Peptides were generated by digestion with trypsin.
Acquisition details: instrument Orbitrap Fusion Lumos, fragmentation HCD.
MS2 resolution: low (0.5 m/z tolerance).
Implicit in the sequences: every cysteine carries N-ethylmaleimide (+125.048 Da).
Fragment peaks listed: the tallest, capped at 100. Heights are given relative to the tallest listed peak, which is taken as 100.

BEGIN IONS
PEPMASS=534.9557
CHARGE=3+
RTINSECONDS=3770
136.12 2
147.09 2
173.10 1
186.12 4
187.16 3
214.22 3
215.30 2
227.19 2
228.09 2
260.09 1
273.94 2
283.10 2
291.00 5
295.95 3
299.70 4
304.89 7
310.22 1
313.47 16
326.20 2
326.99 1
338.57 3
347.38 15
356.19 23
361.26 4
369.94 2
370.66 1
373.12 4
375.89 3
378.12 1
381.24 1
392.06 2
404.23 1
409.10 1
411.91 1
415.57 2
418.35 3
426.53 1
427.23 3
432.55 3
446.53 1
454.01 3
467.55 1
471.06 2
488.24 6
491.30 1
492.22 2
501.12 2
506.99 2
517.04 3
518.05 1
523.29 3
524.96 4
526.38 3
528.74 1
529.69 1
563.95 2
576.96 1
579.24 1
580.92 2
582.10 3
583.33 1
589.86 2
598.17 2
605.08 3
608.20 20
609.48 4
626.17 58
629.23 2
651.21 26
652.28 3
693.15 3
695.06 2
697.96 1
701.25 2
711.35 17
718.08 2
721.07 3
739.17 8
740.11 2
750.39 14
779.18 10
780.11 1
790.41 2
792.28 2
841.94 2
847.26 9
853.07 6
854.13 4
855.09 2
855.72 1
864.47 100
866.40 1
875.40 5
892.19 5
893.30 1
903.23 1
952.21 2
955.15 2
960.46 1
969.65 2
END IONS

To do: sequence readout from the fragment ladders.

The precursor is at m/z 534.9557, its charge is 3+, and its neutral mass is 1601.845 Da.

y ions, from the C-terminus, starting at water plus a proton (19.018):
y1 147.09: +128.07 = K/Q
y3 373.12: +226.03 = tentatively E + P, or L/I + L/I, order unknown
y4 488.24: +115.12 = D
y5 651.21: +162.97 = Y
y6 750.39: +99.18 = V
y7 864.47: +114.08 = N
From the final y ion to the full peptide (MH+): 738.38 = a gap, left open

b series, N-terminal end first, starting from the mass of a proton (1.007):
b? 524.96: +523.95 = a gap, left open
b? 626.17: +101.21 = T
b? 739.17: +113.00 = L/I

So far the sequence reads [523.95]TLNVYD[226.03](K/Q), with masses in place of the unread parts. Read L as L or I.

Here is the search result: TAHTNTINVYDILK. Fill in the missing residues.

523.95 Da is TAHTN, whose residues add up to 524.234.
226.03 Da is IL, whose residues add up to 226.168.
Total: 1601.841 Da calculated, 1601.845 Da from the precursor.

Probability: 99%
Peak identities: 147.09 is y1; 373.12 is y3; 488.24 is y4; 651.21 is y5; 750.39 is y6; 864.47 is y7; 432.55 is y7^2+; 524.96 is b5; 626.17 is b6; 313.47 is b6^2+; 739.17 is b7; 427.23 is b8^2+; 356.19 is y3-NH3; 847.26 is y7-NH3; 608.20 is b6-H2O; 652.28 is y5 isotope; 740.11 is b7 isotope